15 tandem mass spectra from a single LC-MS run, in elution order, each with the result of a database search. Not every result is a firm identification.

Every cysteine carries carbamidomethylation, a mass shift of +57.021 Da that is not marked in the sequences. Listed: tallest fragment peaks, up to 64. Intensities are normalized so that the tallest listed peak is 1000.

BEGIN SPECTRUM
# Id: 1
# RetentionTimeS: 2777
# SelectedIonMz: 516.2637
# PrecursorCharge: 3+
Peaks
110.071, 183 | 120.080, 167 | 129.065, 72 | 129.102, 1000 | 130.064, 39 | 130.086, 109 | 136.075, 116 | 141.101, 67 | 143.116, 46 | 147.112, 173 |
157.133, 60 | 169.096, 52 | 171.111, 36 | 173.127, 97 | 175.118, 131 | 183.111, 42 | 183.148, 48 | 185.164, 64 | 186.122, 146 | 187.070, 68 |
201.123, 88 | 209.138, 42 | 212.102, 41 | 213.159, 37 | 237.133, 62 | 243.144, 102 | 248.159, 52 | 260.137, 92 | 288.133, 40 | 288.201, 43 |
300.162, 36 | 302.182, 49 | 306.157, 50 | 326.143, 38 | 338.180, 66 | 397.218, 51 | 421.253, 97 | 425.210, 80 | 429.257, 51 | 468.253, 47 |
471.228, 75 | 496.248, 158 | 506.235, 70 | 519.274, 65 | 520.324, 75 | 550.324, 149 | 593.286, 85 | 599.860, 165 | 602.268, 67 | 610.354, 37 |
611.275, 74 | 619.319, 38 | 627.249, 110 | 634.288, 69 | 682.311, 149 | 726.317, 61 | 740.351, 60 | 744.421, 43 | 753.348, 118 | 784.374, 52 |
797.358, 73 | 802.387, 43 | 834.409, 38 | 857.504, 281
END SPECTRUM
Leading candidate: HVLAVTQAVCEYR selected as M+1
Match probability: 95%
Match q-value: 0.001
Protein's organism: Nitrospira moscoviensis
Observed mass: 1545.769 Da (M+1 peak)
Assignments: 110.07 imm. H, 136.08 imm. Y, 175.12 y1, 209.14 a2, 237.13 b2, 302.18 b6-H2O++, 338.18 y2, 421.25 b4, 520.32 b5, 627.25 y4, 726.32 y5, 797.36 y6

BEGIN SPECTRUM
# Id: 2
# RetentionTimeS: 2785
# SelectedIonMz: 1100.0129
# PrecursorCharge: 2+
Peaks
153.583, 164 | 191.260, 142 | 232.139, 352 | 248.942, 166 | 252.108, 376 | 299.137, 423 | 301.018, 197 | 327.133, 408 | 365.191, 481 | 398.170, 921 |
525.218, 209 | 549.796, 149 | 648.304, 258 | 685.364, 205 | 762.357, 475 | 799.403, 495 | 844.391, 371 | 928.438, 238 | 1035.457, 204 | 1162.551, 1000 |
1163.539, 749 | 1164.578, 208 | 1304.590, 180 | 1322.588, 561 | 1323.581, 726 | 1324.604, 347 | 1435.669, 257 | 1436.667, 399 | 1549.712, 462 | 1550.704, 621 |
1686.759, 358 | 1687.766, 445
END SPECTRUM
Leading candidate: YYAIHNICPHEGGPLNEGR selected as M+2
Match probability: 99%
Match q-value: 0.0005
Protein's organism: Nitrospira moscoviensis
Observed mass: 2198.011 Da (M+2 peak)
Assignments: 232.14 y2, 252.11 internal HN, 299.14 a2, 327.13 b2, 365.19 internal IHN, 398.17 b3, 525.22 internal HNIC, 648.30 b5, 685.36 y6, 762.36 b6, 799.40 y8, 928.44 y9, 1035.46 b8, 1162.55 y11, 1304.59 y12-H2O, 1322.59 y12, 1323.58 y12 M+1, 1435.67 y13, 1436.67 y13 M+1, 1549.71 y14, 1550.70 y14 M+1, 1686.76 y15, 1687.77 y15 M+1

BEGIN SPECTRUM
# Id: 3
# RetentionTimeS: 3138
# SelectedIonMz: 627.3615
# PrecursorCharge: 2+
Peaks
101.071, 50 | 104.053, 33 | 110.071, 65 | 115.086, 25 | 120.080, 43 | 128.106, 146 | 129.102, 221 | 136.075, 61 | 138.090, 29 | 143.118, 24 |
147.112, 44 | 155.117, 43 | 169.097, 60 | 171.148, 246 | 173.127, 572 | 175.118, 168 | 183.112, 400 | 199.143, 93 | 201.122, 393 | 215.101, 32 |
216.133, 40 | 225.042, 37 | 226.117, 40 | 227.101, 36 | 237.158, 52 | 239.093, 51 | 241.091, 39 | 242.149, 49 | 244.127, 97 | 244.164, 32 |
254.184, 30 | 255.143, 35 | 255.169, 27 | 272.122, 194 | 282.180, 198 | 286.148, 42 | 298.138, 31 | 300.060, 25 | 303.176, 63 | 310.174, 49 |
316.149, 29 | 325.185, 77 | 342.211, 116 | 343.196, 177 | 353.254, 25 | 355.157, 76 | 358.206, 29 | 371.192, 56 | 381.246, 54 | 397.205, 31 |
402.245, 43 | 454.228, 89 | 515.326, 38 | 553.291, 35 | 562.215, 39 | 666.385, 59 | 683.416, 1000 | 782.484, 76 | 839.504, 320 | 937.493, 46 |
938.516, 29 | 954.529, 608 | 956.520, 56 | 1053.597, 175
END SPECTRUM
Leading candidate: VTVN(deam)GVPALVQR
Match probability: 99%
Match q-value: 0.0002
Protein's organism: Nitrospira moscoviensis
Observed mass: 1252.708 Da
Assignments: 101.07 imm. Q, 169.10 internal PA, 173.13 a2, 175.12 y1, 183.11 b2-H2O, 201.12 b2, 215.10 internal VN(deam), 272.12 internal VN(deam)G, 282.18 b3-H2O, 286.15 y2-NH3, 298.14 internal TVN(deam)-H2O, 303.18 y2, 316.15 internal TVN(deam), 325.19 internal GVPA, 342.21 y6++, 371.19 internal VN(deam)GV, 381.25 internal VPAL, 397.21 b4-H2O, 402.25 y3, 454.23 b5-H2O, 515.33 y4, 553.29 b6-H2O, 666.39 y6-NH3, 683.42 y6, 782.48 y7, 839.50 y8, 954.53 y9, 1053.60 y10

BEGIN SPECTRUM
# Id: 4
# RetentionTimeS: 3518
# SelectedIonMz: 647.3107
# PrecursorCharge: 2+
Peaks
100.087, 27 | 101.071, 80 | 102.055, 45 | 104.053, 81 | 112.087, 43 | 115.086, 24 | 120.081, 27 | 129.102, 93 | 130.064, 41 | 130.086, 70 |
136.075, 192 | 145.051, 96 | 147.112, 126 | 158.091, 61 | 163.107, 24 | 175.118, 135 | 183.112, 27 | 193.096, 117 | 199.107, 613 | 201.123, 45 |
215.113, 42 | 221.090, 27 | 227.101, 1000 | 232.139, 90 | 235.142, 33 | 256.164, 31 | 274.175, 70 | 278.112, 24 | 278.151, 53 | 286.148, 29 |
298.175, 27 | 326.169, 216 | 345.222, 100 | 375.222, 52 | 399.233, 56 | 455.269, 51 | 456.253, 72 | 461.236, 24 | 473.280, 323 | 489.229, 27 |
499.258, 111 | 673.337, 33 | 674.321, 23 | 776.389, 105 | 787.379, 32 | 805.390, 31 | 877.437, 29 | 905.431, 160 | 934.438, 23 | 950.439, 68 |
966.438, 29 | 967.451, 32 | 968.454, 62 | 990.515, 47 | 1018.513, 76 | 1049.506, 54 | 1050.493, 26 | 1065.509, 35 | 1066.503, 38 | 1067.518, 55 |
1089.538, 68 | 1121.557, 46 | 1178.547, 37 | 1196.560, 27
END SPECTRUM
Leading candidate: PEVYNW(diox)QLGR
Match probability: 90%
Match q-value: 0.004
Observed mass: 1292.607 Da
Assignments: 101.07 imm. Q, 102.06 imm. E, 112.09 imm. R-NH3, 136.08 imm. Y, 158.09 y1-NH3, 175.12 y1, 199.11 a2, 215.11 y2-NH3, 227.10 b2, 232.14 y2, 278.11 internal YN, 298.18 a3, 326.17 b3, 345.22 y3, 455.27 y4-H2O, 456.25 y4-NH3, 461.24 a4, 473.28 y4, 489.23 b4, 674.32 y5-NH3, 805.39 y6, 968.45 y7, 1050.49 y8-NH3, 1067.52 y8, 1178.55 y9-H2O, 1196.56 y9

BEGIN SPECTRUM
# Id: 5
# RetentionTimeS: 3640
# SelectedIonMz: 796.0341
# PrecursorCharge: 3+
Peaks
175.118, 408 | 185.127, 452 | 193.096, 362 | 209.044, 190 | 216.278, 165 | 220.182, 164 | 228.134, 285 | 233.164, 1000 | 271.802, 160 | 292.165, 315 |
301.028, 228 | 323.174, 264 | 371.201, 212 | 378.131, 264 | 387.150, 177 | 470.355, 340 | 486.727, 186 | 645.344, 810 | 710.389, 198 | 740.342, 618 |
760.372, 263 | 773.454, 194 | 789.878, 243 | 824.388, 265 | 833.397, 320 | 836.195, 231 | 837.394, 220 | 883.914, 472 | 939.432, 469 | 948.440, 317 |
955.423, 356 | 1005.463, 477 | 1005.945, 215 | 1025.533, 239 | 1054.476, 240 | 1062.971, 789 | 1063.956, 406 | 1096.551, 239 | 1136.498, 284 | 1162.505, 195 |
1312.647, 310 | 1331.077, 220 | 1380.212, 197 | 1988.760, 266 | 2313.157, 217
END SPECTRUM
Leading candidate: IFDDQTSVATSFTPDDQGRER selected as M+1
Match probability: 99%
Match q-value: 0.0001
Protein's organism: Nitrospira moscoviensis
Observed mass: 2385.080 Da (M+1 peak)
Assignments: 175.12 y1, 233.16 a2, 323.17 y5++, 378.13 internal FDD, 486.73 y8++, 645.34 y5, 740.34 y13++, 760.37 y6, 789.88 y14++, 824.39 y15-H2O++, 833.40 y15++, 883.91 y16++, 939.43 y17-NH3++, 955.42 y8-NH3, 1005.46 y18++, 1054.48 y19-NH3++, 1062.97 y19++, 1136.50 y20++

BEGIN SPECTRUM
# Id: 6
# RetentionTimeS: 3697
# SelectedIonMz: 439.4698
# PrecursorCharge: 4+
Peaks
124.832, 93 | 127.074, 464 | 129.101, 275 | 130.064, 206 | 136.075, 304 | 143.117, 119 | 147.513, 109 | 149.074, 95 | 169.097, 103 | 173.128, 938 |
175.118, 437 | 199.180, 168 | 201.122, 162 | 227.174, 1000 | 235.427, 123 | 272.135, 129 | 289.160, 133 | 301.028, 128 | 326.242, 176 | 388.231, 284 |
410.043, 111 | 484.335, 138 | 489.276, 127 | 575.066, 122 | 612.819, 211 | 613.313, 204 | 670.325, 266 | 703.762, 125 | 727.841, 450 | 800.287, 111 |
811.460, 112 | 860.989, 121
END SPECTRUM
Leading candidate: VTVDDLERWEAAHGR selected as M+1
Match probability: 80%
Observed mass: 1753.850 Da (M+1 peak)
Assignments: 173.13 a2, 175.12 y1, 201.12 b2, 612.82 y10++, 670.33 y11++, 727.84 y12++

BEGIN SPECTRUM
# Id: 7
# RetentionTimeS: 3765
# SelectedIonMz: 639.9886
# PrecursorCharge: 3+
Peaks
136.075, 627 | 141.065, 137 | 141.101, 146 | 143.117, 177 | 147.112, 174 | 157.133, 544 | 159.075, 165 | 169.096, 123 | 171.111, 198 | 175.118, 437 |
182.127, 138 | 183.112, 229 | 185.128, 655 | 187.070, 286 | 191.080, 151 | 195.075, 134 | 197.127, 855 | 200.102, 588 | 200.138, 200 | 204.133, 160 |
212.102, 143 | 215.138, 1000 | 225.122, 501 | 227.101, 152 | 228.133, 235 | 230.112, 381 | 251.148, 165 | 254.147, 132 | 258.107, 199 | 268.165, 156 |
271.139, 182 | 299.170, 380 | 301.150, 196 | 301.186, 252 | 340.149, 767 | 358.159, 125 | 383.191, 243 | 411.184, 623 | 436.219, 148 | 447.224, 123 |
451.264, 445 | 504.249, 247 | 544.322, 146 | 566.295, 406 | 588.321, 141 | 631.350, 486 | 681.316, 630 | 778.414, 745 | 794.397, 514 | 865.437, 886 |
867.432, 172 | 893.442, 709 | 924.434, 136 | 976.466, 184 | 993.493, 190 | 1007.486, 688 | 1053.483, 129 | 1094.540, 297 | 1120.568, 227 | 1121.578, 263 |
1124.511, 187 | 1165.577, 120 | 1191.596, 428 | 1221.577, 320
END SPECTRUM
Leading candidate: ELDAAQVALNN(deam)FSSRPGK
Match probability: 99%
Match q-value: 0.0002
Protein's organism: Nitrospira moscoviensis
Observed mass: 1916.944 Da
Assignments: 147.11 y1, 204.13 y2, 215.14 a2, 225.12 b2-H2O, 258.11 internal DAA, 271.14 internal AAQ, 299.17 internal AQV, 301.19 y3, 340.15 b3-H2O, 358.16 b3, 411.18 b4-H2O, 447.22 y8++, 504.25 y9++, 544.32 y5, 631.35 y6, 778.41 y7, 893.44 y8, 1007.49 y9, 1120.57 y10, 1121.58 y10 M+1, 1191.60 y11

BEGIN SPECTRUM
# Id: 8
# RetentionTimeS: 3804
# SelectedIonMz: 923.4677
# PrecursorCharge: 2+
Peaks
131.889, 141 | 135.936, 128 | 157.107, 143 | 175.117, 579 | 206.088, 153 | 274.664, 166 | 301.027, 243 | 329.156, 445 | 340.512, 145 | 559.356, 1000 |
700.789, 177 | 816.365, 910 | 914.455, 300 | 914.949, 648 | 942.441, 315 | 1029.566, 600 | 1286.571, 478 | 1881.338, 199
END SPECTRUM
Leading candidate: RGDCVIDIGANDGTLLR selected as M+1
Match probability: 90%
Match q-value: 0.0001
Protein's organism: Nitrospira moscoviensis
Observed mass: 1844.921 Da (M+1 peak)
Assignments: 157.11 y1-H2O, 175.12 y1, 329.16 b3, 559.36 y5, 816.37 b7, 914.46 prec-NH3++, 914.95 prec-NH3++ M+1, 1029.57 y10, 1286.57 b12

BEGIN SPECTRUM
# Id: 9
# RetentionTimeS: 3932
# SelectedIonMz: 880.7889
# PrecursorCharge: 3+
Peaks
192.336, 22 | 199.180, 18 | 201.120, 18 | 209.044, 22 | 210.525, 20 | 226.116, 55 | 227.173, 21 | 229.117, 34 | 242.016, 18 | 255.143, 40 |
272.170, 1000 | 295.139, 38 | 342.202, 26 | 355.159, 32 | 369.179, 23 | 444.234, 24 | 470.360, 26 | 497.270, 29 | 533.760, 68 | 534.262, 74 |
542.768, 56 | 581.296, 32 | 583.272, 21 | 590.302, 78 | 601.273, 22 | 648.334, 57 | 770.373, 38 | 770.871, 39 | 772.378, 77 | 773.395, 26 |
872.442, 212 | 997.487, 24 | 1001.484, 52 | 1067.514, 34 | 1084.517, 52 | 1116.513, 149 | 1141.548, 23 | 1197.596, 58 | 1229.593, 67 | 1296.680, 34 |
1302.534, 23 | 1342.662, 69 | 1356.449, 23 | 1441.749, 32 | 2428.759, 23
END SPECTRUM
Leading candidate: KPAAESTSPQSLVLLDEPVTSTDPR selected as M+2
Match probability: 90%
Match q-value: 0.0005
Protein's organism: Nitrospira moscoviensis
Observed mass: 2639.345 Da (M+2 peak)
Assignments: 199.18 internal LL-CO, 201.12 internal SL, 226.12 internal PQ, 227.17 internal LL, 229.12 internal LD, 255.14 y2-NH3, 272.17 y2, 342.20 internal LLD, 369.18 y3-H2O, 497.27 b5, 533.76 b11-H2O++, 534.26 b11-H2O++ M+1, 542.77 b11++, 590.30 b12-H2O++, 772.38 b8, 872.44 y8, 997.49 b10, 1001.48 y9, 1084.52 b11, 1116.51 y10, 1197.60 b12, 1229.59 y11, 1296.68 b13, 1342.66 y12, 1441.75 y13

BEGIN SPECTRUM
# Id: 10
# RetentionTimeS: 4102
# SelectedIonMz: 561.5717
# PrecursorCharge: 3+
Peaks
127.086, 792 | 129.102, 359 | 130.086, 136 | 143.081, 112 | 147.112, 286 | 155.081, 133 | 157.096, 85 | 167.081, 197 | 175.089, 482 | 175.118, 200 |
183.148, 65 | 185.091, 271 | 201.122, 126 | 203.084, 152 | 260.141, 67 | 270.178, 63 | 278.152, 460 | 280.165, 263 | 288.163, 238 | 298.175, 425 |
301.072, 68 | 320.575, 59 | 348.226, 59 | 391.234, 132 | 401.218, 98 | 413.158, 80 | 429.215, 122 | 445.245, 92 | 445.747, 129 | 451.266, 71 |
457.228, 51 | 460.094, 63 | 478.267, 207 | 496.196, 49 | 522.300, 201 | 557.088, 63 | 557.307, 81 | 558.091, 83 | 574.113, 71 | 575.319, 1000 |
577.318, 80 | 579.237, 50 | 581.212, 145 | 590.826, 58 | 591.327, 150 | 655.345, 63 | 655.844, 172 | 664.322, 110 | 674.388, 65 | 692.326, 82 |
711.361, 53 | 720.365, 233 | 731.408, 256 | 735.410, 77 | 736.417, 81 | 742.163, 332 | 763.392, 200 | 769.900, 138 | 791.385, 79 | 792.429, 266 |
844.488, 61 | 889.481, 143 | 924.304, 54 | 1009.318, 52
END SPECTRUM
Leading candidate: AMEGDQGPLGVPSIMK with an iron(III) ion in place of three protons (+52.911 Da) (unlocalised)
Match probability: 90%
Protein's organism: Nitrospira moscoviensis
Observed mass: 1681.693 Da
Assignments: 129.10 y1-H2O, 130.09 y1-NH3, 147.11 y1, 175.09 a2, 203.08 b2, 260.14 y2-H2O, 270.18 internal LGV, 278.15 y2, 280.17 internal PSI-H2O, 288.16 y5++, 298.18 internal PSI, 391.23 y3, 429.22 internal PSIM, 478.27 y4, 557.09 b5, 557.31 y5-H2O, 575.32 y5, 674.39 y6, 731.41 y7, 742.16 b7, 844.49 y8, 1009.32 b10

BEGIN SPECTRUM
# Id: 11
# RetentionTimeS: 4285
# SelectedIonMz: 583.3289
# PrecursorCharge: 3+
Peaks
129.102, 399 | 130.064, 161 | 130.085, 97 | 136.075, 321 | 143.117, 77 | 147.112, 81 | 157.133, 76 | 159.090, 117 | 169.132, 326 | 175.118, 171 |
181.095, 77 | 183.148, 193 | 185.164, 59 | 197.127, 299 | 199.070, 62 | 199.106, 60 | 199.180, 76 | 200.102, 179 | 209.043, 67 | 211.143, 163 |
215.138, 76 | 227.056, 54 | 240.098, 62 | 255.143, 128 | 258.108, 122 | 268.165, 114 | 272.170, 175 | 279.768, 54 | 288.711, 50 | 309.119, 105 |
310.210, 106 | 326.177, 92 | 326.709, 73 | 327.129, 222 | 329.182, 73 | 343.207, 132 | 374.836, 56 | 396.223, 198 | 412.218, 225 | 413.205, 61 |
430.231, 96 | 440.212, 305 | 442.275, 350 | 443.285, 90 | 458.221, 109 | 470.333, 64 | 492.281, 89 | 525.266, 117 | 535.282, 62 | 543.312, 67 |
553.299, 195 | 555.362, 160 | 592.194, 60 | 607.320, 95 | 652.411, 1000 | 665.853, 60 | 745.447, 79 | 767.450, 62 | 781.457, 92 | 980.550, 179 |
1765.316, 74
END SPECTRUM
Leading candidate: EGTGLIPVAQEPLVAPR selected as M+1
Match probability: 99%
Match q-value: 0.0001
Protein's organism: Nitrospira moscoviensis
Observed mass: 1746.965 Da (M+1 peak)
Assignments: 175.12 y1, 255.14 y2-NH3, 268.17 internal PVA, 272.17 y2, 310.21 internal IPV, 326.18 y3-NH3, 326.71 y6++, 327.13 b4-H2O, 329.18 internal GTGL, 343.21 y3, 396.22 internal PVAQ, 430.23 a5, 440.21 b5-H2O, 442.28 y4, 458.22 b5, 525.27 internal PVAQE, 553.30 b6-H2O, 555.36 y5, 652.41 y6, 781.46 y7, 980.55 y9

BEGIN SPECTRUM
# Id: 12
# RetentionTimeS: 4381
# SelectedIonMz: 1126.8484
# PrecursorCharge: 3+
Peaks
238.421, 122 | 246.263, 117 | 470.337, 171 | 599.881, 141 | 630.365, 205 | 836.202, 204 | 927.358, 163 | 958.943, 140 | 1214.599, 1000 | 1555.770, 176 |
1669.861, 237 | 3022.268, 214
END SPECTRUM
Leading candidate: EAEGTAGSSPNHPVDGWEPLMPETEQPSTLGR selected as M+2
Match probability: 60%
Observed mass: 3377.523 Da (M+2 peak)
Assignments: 630.37 y6, 1214.60 y11, 1555.77 y14

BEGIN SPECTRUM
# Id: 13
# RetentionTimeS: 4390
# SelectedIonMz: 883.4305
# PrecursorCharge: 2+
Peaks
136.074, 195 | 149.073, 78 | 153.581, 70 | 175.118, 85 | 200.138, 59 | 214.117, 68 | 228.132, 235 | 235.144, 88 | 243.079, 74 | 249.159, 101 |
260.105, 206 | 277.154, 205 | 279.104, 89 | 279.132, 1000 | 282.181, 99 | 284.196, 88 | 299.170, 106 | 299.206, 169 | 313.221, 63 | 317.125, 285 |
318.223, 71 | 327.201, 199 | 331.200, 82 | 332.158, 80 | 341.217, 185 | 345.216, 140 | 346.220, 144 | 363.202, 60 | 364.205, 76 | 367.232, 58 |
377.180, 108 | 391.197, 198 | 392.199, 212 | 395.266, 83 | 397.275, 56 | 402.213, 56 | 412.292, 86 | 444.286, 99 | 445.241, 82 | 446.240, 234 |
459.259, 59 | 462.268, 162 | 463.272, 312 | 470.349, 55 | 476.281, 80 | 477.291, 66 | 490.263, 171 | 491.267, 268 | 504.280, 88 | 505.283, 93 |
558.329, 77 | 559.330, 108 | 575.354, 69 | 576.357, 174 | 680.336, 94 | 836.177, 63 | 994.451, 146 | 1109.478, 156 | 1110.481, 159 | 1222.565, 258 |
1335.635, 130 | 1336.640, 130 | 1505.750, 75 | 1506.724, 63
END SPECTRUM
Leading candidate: MQGLLLDNAEFQTER selected as M+1
Match probability: 99%
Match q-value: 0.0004
Protein's organism: Nitrospira moscoviensis
Observed mass: 1764.846 Da (M+1 peak)
Assignments: 175.12 y1, 243.08 b2-NH3, 260.11 b2, 317.13 b3, 680.34 y5, 994.45 y8, 1109.48 y9, 1110.48 y9 M+1, 1222.57 y10, 1335.64 y11, 1336.64 y11 M+1, 1505.75 y13

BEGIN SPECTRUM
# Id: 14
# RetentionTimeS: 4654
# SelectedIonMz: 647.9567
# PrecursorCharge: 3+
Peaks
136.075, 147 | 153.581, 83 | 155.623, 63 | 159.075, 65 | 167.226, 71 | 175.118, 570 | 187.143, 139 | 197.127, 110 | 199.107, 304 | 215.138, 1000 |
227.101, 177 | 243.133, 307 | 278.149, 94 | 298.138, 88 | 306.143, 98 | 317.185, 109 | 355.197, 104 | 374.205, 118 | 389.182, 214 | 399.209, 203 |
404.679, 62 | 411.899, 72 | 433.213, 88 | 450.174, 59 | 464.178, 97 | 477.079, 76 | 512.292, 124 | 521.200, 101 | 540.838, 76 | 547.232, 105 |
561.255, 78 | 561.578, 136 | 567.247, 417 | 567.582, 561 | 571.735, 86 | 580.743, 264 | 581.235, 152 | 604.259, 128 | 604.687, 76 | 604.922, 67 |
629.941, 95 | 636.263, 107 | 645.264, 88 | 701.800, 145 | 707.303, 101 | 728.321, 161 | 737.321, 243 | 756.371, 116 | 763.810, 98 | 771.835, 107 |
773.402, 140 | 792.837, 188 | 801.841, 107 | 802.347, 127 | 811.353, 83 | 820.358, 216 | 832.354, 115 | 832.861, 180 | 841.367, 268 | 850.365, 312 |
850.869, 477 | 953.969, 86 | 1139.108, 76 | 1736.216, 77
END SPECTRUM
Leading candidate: IEPEAIEYGENFISHR with a calcium ion in place of two protons (+37.947 Da) (unlocalised)
Match probability: 90%
Observed mass: 1940.848 Da
Assignments: 136.08 imm. Y, 175.12 y1, 199.11 internal EP-CO, 215.14 a2, 227.10 internal EP, 243.13 b2, 298.14 internal PEA, 399.21 y3, 512.29 y4, 567.25 y14+++, 567.58 y14+++ M+1, 571.74 y9-H2O++, 580.74 y9++, 636.26 y10-H2O++, 645.26 y10++, 701.80 y11++, 728.32 y12-H2O++, 737.32 y12++, 756.37 y6-NH3, 773.40 y6, 792.84 y13-H2O++, 801.84 y13++, 802.35 y13++ M+1, 841.37 y14-H2O++, 850.37 y14++, 850.87 y14++ M+1

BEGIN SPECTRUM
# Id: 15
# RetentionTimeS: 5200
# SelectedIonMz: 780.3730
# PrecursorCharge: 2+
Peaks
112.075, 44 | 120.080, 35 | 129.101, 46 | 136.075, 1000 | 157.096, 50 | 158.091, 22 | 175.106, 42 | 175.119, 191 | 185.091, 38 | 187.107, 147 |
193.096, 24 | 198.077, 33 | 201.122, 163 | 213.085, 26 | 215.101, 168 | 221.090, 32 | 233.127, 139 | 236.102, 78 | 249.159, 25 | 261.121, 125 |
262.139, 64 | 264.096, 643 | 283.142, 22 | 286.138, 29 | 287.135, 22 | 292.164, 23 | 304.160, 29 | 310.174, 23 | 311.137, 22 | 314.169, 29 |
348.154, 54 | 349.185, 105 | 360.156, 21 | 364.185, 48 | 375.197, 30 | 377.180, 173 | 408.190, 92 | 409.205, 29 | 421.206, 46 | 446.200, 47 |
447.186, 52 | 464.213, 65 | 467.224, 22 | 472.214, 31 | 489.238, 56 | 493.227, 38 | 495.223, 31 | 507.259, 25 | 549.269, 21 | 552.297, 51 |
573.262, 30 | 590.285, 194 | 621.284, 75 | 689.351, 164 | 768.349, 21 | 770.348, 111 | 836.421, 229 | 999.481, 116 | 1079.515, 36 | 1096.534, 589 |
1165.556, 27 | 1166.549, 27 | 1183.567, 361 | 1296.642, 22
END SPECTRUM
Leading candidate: (carb)-GYISPYFVTNAER
Match probability: 85%
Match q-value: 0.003
Protein's organism: Nitrospira moscoviensis
Observed mass: 1558.731 Da
Assignments: 120.08 imm. F, 136.08 imm. Y, 157.10 internal SP-CO, 158.09 y1-NH3, 175.12 y1, 185.09 internal SP, 201.12 internal IS, 233.13 internal PY-CO, 236.10 a2, 261.12 internal PY, 264.10 b2, 283.14 internal YF-CO, 287.14 y2-NH3, 304.16 y2, 311.14 internal YF, 348.15 internal SPY, 349.19 a3, 364.19 internal YIS, 375.20 y3, 377.18 b3, 408.19 internal PYF, 446.20 b4-H2O, 464.21 b4, 472.21 y4-NH3, 489.24 y4, 495.22 internal SPYF, 507.26 internal PYFV, 573.26 y5-NH3, 590.29 y5, 689.35 y6, 836.42 y7, 999.48 y8, 1079.52 y9-NH3, 1096.53 y9, 1165.56 y10-H2O, 1166.55 y10-NH3, 1183.57 y10, 1296.64 y11

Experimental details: This one is from Nitrospira moscoviensis. The sample: run type: fraction series; strain: M-1; genome: NZ_CP011801.1; material: cells; medium: NOB mineral salts medium with nitrite; setting: membrane bioreactor, steady state; extract: soluble protein fraction, high pH reversed-phase fractionated; fraction: high pH fraction 4. The proteins had been digested by trypsin. The peptides were measured on Q Exactive.